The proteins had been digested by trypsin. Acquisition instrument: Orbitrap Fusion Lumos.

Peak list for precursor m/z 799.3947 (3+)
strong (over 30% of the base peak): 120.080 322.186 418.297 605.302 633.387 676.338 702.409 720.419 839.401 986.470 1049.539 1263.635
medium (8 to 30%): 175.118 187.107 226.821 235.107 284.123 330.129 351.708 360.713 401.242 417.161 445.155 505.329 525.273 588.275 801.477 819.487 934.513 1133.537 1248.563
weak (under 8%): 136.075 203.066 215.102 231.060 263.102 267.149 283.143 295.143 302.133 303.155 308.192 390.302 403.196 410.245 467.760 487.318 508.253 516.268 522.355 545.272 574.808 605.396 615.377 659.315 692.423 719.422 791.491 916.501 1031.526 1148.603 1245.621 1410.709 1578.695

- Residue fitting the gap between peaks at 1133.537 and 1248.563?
  The difference is 115.026, which corresponds to aspartate (D), residue mass 115.027.

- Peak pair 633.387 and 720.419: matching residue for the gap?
  Observed 87.032, residue mass 87.032, matched to serine (S).

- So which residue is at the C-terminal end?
  Arginine, written R.

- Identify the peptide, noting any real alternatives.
  (+304.21)-ISQSVDDVDFFYAPADFR [near certain]

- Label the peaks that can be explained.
  y2 (322.186) | y7 (839.401) | y5 (605.302) | y6 (676.338) | b4 (720.419) | b7 (1049.539) | b1 (418.297) | b3 (633.387) | F immonium (120.080) | b4-H2O (702.409) | b9 (1263.635) | y8 (986.470) | b5 (819.487) | VDD internal (330.129) | y10 (1248.563) | b2 (505.329) | b6 (934.513) | y9 (1133.537) | DDVD internal (445.155) | y5-NH3 (588.275) | PAD internal (284.123) | SV internal (187.107) | SVDD internal (417.161) | b5-H2O (801.477) | y1 (175.118) | YA internal (235.107) | a1 (390.302) | DD internal (231.060) | VD internal (215.102) | b3-H2O (615.377) | SVD internal (302.133) | b8 (1148.603) | Y immonium (136.075) | y5(2+) (303.155) | FF-CO internal (267.149) | a5 (791.491) | DF internal (263.102) | YAPA internal (403.196) | FF internal (295.143) | b2-H2O (487.318) | a3 (605.396) | y6-NH3 (659.315) | b10 (1410.709) | y4 (508.253) | a4 (692.423) | b7-H2O (1031.526) | DD-CO internal (203.066) | b9-H2O (1245.621) | b6-H2O (916.501)